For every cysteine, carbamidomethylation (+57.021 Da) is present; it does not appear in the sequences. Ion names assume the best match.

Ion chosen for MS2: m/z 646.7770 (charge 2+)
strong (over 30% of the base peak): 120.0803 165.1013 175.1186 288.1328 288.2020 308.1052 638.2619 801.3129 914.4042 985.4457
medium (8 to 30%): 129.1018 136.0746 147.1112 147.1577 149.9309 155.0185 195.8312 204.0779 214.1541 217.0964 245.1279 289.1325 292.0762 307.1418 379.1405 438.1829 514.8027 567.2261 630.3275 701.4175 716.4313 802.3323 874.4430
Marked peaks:
mz,ion
147.11,y1 +K
307.14,y2 +C
438.18,y3 +M
567.23,y4 +E
638.26,y5 +A
801.31,y6 +Y
914.40,y7 +L
985.45,y8 +A
308.11,b2 +FC
379.14,b3 +A
129.10,y1-H2O
289.13,y2-H2O
292.08,internal MC
120.08,F immonium
136.07,Y immonium
Peptide: FCALYAEMCK
Chance of being right: 0.99
Modified residues: only the fixed ones | Elemental formula: C56H85N13O16S3 | Calculated monoisotopic mass: 1291.5399 Da | Precursor error: -0.4 ppm | Intensity explained: 62% | Bonds covered: 8 of 9 | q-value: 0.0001 | From protein: MIF4G domain-containing protein (ifg-1, A0A486WX07) | Residues: 573-582 | Precursor neutral mass: 1291.539 Da | Order not fixed by the main ion series: F1-C2

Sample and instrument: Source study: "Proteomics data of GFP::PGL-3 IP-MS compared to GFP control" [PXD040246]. Sampled organism(s): Caenorhabditis elegans. Experimental condition: material: embryos; treatment: heat stress (26 °C); extract: GFP-Trap immunoprecipitation. Proteins were digested with trypsin. Acquired on Orbitrap Exploris 480 with HCD.